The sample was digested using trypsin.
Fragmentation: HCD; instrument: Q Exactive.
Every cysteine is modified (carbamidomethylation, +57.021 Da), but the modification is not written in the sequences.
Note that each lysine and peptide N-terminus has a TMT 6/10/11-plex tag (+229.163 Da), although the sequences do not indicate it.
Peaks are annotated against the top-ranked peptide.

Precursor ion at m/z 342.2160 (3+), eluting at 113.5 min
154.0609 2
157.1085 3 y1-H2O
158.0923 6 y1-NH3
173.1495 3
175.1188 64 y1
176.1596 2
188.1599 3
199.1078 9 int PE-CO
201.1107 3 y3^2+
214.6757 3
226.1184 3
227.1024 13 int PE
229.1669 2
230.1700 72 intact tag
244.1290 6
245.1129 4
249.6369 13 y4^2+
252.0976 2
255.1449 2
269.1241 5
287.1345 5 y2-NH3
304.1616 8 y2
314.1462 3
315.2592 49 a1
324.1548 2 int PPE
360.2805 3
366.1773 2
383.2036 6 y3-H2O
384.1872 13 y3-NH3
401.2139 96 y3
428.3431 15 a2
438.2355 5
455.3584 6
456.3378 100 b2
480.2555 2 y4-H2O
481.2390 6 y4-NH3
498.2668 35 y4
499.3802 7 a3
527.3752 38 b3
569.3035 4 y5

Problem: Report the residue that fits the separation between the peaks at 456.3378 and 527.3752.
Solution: Here the gap is 71.0374, a match for alanine (A) with its residue mass of 71.0371.

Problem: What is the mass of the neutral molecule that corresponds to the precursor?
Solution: Result 1023.626 Da; calc: (m/z − 1.00728) × 3.

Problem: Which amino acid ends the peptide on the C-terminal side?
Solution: Arginine, symbol R.

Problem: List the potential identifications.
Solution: {"IIAPPER": "99%"}

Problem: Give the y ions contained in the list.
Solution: y1, y2, y3, y4 and y5.